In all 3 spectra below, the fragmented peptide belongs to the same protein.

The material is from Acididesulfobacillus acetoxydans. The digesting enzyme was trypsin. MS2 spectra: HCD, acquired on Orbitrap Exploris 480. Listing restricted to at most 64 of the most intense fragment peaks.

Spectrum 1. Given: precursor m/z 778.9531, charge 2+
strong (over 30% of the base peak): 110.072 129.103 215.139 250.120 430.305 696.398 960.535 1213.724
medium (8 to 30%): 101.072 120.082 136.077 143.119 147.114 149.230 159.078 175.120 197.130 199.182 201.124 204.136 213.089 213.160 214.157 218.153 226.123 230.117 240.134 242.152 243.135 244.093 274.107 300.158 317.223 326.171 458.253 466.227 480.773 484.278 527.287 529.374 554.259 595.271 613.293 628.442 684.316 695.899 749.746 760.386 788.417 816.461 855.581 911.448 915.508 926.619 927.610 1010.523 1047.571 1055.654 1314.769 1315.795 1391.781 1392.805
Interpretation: ELTGTEANIVVLLGK (99%)
Interpreted peaks: y1-H2O 129.103, y1 147.114, y2 204.136, a2 215.139, b2 243.135, y3 317.223, b3-H2O 326.171, y4 430.305, y5 529.374, b6-H2O 613.293, y6 628.442, b9-H2O 911.448, b10-H2O 1010.523, y10 1055.654, y12 1213.724, y13 1314.769

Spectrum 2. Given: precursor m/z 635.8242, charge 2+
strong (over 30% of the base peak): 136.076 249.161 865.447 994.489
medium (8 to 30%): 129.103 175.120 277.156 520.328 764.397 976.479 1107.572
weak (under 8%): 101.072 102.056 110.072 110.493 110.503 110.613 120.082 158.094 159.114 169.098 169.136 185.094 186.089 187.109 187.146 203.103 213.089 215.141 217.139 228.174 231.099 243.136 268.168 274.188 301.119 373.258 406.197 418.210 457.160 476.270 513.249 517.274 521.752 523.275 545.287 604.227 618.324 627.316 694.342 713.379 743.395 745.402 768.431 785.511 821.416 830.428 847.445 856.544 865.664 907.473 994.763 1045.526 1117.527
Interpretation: YLETEDFVVR (99%)
Interpreted peaks: imm E 102.056, imm F 120.082, imm Y 136.076, y1-NH3 158.094, y1 175.120, ET-CO internal 203.103, ET-H2O internal 213.089, LE-CO internal 215.141, ET internal 231.099, LE internal 243.136, a2 249.161, y2 274.188, b2 277.156, y3 373.258, b3 406.197, y4 520.328, y9-H2O++ 545.287, y5-NH3 618.324, y6 764.397, y7 865.447, y8-H2O 976.479, y8 994.489, y9 1107.572

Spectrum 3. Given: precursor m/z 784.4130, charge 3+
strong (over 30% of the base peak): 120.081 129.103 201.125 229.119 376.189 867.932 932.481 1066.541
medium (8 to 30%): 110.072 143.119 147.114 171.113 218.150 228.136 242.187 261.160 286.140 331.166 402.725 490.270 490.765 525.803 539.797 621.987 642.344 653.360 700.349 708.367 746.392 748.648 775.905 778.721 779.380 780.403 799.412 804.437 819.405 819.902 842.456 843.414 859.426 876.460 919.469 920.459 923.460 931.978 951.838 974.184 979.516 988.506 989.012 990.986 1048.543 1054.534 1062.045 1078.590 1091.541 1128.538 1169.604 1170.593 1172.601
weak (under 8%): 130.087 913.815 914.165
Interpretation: DIFLKPNTENIFDFRGPEAK (99%)
Interpreted peaks: imm F 120.081, y1-H2O 129.103, y1-NH3 130.087, y1 147.114, a2 201.125, y2 218.150, NI internal 228.136, b2 229.119, LK internal 242.187, IF internal 261.160, b3 376.189, y7++ 402.725, b12-NH3++ 708.367, y7 804.437, y14++ 819.405, y14++ isotope 819.902, y15-NH3++ 859.426, y15++ 867.932, y8 919.469, y16-NH3++ 923.460, y16++ 931.978, y16++ isotope 932.481, y17-H2O++ 979.516, y9 1066.541, b10 1172.601

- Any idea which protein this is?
  Cysteine synthase (DEACI_0293, A0A8S0X182).

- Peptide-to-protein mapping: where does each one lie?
  ELTGTEANIVVLLGK (60-74), YLETEDFVVR (369-378), DIFLKPNTENIFDFRGPEAK (383-402).

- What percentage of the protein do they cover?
  Of 450 residues, they cover 45 (10%).